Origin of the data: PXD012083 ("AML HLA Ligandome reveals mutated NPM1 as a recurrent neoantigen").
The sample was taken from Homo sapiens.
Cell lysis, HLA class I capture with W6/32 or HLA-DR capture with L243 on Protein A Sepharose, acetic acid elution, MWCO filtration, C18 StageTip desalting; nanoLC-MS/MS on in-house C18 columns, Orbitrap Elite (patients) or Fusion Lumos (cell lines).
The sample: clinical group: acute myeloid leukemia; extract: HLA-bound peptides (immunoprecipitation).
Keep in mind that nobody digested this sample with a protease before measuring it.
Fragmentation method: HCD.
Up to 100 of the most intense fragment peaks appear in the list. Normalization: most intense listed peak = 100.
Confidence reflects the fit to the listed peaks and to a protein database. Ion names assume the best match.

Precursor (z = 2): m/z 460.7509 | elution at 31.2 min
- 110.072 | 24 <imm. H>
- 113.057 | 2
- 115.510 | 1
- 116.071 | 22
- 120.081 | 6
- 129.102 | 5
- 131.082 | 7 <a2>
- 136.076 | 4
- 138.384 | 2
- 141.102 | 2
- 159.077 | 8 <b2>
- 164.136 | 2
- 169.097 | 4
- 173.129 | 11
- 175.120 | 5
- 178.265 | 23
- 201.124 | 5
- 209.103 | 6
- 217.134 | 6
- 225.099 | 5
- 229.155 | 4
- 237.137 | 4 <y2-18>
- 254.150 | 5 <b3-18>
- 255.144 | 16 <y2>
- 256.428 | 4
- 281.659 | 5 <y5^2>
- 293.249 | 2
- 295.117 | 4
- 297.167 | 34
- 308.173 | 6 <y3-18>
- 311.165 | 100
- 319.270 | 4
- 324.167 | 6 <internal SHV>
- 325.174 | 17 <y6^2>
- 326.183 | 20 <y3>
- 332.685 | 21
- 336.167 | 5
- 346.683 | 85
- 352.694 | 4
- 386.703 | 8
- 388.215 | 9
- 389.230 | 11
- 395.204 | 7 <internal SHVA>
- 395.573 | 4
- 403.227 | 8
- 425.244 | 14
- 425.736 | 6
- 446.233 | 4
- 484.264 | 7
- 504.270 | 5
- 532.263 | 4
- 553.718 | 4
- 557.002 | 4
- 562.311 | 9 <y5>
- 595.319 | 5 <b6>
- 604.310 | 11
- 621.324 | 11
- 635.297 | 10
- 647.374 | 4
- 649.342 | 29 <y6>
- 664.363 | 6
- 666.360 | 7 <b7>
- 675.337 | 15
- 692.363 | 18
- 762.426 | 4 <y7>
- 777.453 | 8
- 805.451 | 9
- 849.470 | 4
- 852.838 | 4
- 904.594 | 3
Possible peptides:
1) ASISHVAHV, 99%
Modifications: none
Precursor error: -0.3 ppm
Cleavages seen: 5 of 8
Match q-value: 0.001
Protein match: DNA mismatch repair protein Mlh1 (MLH1, P40692)
Position in protein: 105-113
Order not fixed by the main ion series: A1-S2, H5-V6, H8-V9